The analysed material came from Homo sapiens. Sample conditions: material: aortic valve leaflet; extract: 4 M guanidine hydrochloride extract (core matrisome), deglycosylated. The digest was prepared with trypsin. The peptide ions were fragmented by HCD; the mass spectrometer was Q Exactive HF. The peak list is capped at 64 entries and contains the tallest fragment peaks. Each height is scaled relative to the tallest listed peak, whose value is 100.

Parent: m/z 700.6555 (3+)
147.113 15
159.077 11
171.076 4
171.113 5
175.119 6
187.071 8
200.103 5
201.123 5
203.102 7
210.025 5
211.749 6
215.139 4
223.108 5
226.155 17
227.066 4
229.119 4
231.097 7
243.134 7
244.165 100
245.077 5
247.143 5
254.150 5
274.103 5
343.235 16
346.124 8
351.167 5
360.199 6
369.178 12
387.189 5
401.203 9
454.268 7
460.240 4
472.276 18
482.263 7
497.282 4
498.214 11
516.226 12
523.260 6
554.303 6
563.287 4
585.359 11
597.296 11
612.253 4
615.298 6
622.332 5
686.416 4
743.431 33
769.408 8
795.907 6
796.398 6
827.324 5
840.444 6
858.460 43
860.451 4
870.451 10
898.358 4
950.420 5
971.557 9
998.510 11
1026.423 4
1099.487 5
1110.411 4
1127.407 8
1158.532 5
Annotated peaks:
ion	m/z
y(1)	147.113
y(2)	244.165
y(3)	343.235
y(4)	472.276
y(5)	585.359
y(6)	686.416
y(7)	743.431
y(8)	858.460
b(7)	827.324
b(8)	898.358
b(9)	1026.423
y(2)-H2O	226.155
y(4)-H2O	454.268
y(8)-H2O	840.444
GT internal	159.077
DA internal	187.071
AQ internal	200.103
ID-CO internal	201.123
TE-CO internal	203.102
TI internal	215.139
ED-H2O internal	227.066
ID internal	229.119
TE internal	231.097
IE internal	243.134
ED internal	245.077
DGT internal	274.103
TED internal	346.124
IDGT internal	387.189
GTIE internal	401.203
Best match: KCSYTEDAQCIDGTIEVPK (strong)
PTMs: none; Molecular formula: C88H142N22O33S2; Monoisotopic mass: 2098.9551 Da; Mass error: -5.0 ppm; Bonds covered: 11 of 18; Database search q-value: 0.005; Protein: Beta-2-glycoprotein 1 (APOH, P02749); Position in protein: 306-324; Species: Homo sapiens; Stretches of unproven order: K1-D7, C10-I11